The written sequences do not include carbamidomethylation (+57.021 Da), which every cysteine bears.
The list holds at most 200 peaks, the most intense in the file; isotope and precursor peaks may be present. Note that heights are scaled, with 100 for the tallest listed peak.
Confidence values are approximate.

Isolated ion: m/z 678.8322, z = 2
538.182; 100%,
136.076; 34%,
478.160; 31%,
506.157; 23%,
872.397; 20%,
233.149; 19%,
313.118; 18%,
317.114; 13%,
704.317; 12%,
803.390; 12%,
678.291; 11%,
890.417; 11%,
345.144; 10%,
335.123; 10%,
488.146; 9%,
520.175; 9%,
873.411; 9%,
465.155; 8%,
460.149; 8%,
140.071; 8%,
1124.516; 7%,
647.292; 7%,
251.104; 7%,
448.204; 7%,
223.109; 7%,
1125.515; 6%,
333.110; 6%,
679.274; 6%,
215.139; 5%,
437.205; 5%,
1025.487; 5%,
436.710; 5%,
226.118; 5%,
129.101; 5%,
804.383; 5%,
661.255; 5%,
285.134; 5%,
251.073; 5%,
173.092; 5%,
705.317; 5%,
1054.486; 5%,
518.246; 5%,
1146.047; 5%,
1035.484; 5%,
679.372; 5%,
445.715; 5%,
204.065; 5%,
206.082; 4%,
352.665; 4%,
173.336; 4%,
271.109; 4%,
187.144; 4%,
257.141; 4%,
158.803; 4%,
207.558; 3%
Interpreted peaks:
mz,ion
233.149,y2 +TL
285.134,b2 +HF
448.204,b3 +Y
647.292,b5 +AQ
704.317,b6 +G
352.665,b6++
803.390,b7 +V
890.417,b8 +S
445.715,b8++
1124.516,b10 +YA
215.139,y2-H2O
872.397,b8-H2O
436.710,b8-H2O++
437.205,b8-NH3++
1035.484,b9-H2O
518.246,b9-H2O++
257.141,a2
136.076,imm. Y
705.317,b6 isotope
1125.515,b10 isotope
Sequences that fit:
1. HFYAQGVSYATL - 99%
PTMs: none; Elemental formula: C64H89N15O18; Calculated mass: 1355.6510 Da; Share of listed intensity explained: 33%; Backbone bonds with an ion: 7 of 11; Source protein: Dipeptidase (AO090023000428, Q2UHJ0); Organism: Aspergillus oryzae; Precursor neutral mass: 1355.650 Da; Residues the ladder does not order: H1-F2, A4-Q5, Y9-A10, T11-L12

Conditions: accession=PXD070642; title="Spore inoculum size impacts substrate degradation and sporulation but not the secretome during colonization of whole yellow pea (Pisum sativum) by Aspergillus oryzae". The study covers Lathyrus oleraceus and Aspergillus oryzae RIB40. Sample details: material: aqueous extract of colonized pea; time: 7 days; medium: whole yellow pea (solid-state fermentation). The peptides result from digestion with trypsin. Instrument of acquisition: Orbitrap Exploris 480.